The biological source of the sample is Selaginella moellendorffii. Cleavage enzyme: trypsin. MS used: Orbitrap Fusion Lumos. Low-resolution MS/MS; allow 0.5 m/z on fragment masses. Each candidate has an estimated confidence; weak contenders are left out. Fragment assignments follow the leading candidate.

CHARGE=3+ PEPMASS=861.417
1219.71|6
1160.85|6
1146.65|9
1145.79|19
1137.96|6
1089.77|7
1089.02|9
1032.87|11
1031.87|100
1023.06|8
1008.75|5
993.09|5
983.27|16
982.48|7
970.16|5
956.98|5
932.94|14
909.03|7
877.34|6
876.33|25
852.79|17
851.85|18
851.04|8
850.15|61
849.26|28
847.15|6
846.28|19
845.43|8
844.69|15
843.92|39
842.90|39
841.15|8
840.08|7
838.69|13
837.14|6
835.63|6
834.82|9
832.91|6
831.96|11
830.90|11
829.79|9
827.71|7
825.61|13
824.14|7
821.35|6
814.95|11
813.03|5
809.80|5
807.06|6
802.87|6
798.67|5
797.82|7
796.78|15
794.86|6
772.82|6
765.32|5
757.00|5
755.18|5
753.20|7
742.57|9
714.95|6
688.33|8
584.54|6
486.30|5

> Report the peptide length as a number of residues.
A total of 22 residues.

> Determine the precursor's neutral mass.
A neutral mass of 2581.229 Da follows from (m/z − 1.00728) × 3.

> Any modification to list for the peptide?
No, there is none to report.

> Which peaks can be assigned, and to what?
876.33 is y15^2, 932.94 is y16^2 +I, 983.27 is y17^2 +T, 1031.87 is y18^2 +P, 1145.79 is y20^2 +NN

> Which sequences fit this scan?
EYNNPTIFVTENGFNQVHAPYK, firm